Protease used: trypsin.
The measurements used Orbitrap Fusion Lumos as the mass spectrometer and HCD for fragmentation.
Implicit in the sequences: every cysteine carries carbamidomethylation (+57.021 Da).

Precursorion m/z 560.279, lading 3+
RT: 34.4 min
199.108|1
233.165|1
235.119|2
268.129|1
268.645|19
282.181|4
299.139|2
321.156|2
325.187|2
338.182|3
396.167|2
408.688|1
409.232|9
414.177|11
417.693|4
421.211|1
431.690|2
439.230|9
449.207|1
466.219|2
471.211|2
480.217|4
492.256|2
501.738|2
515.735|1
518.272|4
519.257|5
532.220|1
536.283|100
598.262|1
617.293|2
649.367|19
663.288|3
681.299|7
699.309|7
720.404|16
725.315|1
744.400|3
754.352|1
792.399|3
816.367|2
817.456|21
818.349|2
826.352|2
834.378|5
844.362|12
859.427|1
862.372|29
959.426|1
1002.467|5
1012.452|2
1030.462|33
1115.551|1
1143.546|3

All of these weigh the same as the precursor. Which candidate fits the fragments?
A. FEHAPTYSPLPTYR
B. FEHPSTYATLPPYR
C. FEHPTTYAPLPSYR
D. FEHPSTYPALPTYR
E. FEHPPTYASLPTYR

The peptide is FEHPSTYPALPTYR (D).

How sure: near certain
Annotation: {"PT internal": 199.108, "HP internal": 235.119, "y4++": 268.645, "PAL internal": 282.181, "y2-NH3+": 321.156, "y5++": 325.187, "y2+": 338.182, "b3-H2O+": 396.167, "y7++": 409.232, "b3+": 414.177, "b7++": 431.690, "y3+": 439.230, "b8-H2O++": 471.211, "b8++": 480.217, "b9++": 515.735, "y4-H2O+": 518.272, "y4-NH3+": 519.257, "y4+": 536.283, "b5+": 598.262, "PSTYPA internal": 617.293, "y5+": 649.367, "b6-H2O+": 681.299, "b6+": 699.309, "y6+": 720.404, "y7+": 817.456, "a7+": 834.378, "b7-H2O+": 844.362, "b7+": 862.372, "b8+": 959.426, "a9+": 1002.467, "b9-H2O+": 1012.452, "b9+": 1030.462, "a10+": 1115.551, "b10+": 1143.546}